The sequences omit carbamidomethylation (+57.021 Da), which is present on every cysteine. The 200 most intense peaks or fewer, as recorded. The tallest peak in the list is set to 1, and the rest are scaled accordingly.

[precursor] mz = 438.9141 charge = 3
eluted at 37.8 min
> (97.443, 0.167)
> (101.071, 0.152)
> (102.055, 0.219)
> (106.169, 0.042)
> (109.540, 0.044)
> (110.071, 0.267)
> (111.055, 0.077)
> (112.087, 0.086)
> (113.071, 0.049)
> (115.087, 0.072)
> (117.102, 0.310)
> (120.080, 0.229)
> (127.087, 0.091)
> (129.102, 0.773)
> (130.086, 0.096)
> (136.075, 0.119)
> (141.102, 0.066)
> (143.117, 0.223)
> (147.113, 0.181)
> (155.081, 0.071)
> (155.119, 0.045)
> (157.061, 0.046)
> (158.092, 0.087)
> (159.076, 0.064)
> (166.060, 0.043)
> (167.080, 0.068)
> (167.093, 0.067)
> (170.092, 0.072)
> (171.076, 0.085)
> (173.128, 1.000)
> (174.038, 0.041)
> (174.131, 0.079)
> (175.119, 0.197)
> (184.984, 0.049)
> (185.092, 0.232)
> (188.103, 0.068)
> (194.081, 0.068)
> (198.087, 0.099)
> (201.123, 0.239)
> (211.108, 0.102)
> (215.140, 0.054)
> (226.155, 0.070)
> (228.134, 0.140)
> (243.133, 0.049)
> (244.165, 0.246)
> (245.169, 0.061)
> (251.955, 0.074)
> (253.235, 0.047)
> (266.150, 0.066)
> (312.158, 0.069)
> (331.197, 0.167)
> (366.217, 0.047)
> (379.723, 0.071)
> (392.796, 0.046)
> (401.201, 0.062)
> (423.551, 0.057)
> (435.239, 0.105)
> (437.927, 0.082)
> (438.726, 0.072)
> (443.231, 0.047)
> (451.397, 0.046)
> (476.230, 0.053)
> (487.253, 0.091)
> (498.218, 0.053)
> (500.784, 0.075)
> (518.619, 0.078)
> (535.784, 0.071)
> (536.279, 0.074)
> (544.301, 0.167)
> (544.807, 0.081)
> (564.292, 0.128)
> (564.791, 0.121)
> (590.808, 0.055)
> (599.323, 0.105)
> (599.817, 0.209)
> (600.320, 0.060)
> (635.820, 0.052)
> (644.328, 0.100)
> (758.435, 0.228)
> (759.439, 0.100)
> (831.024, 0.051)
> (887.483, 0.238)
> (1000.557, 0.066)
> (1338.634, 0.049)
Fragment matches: y1 at 147.113, y2 at 244.165, y3 at 331.197, y7 at 758.435, y7++ at 379.723, y8 at 887.483, y9 at 1000.557, y9++ at 500.784, y10++ at 544.301, b2 at 228.134, b10++ at 536.279, y1-H2O at 129.102, y1-NH3 at 130.086, y2-H2O at 226.155, y8-H2O++ at 435.239, y10-NH3++ at 535.784, y11-H2O++ at 599.323, y11-NH3++ at 599.817, b2-NH3 at 211.108, imm Q at 101.071, imm E at 102.055, y2 iso1 at 245.169, y10++ iso1 at 544.807, y11-NH3++ iso1 at 600.320, y7 iso1 at 759.439
Suggested sequence: VQSLEGEKLSPK
Est. probability: 99%
Modifications: none
Calculated mass: 1313.7191 Da
Precursor mass error: +1.1 ppm
Matched intensity: 38%
Bonds covered: 7 of 11
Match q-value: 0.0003
Source protein: Microtubule-associated protein 1B (Map1b, P14873)

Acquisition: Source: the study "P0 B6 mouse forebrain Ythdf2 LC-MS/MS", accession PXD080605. The sample material stems from Mus musculus. The sample: strain: C57BL/6; material: forebrain; time: postnatal day 0; genotype: wild type; treatment: Ythdf2 antibody pull-down; extract: co-immunoprecipitation, in-gel digest. Enzyme: trypsin. Peptides were fragmented with HCD and the spectra were recorded on Q Exactive Plus.